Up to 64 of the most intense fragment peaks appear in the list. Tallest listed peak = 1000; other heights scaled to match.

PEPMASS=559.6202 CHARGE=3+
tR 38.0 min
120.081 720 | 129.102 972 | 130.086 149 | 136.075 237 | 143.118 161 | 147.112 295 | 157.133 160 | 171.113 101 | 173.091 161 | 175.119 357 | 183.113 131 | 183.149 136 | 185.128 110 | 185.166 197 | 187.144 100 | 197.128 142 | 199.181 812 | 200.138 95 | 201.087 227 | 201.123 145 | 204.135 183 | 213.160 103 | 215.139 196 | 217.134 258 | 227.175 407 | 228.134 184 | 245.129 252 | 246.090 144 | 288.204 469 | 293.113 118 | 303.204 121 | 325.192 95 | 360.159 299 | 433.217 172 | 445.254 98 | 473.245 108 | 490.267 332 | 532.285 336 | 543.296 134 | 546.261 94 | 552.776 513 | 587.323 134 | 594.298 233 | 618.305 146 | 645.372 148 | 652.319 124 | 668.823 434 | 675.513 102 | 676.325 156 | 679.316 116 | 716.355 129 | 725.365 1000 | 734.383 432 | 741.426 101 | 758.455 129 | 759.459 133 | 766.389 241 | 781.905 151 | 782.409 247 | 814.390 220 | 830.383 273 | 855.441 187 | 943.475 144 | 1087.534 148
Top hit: KVDFPFIGGHEM[Oxidation]VGK (confident, 99%)
Modifications: oxidation on M12
Elemental formula: C77H117N19O21S
Precursor mass error: -0.3 ppm
Bond coverage: 7 of 14
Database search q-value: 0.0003
Neutral mass: 1675.839 Da
Residues whose order the peaks leave open: K1-F4, G8-M12
Peak assignments:
imm. F: 120.081
y1-H2O: 129.102
y1-NH3: 130.086
y1: 147.112
y2: 204.135
internal-IGG: 228.134
y3: 303.204
b3-H2O: 325.192
internal-DFP: 360.159
y4-NH3: 433.217
b4-NH3: 473.245
b4: 490.267
b5: 587.323
y11++: 594.298
b12-NH3++: 679.316
b6: 734.383
y8-CH4SO: 766.389
y8: 830.383
y9: 943.475

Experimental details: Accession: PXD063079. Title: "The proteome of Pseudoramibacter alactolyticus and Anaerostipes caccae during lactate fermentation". Species in the dataset: Anaerostipes caccae and Pseudoramibacter alactolyticus. Experimental condition: material: cells; time: mid-exponential phase. The proteins were cleaved with trypsin. Which instrument and fragmentation? Q Exactive and HCD.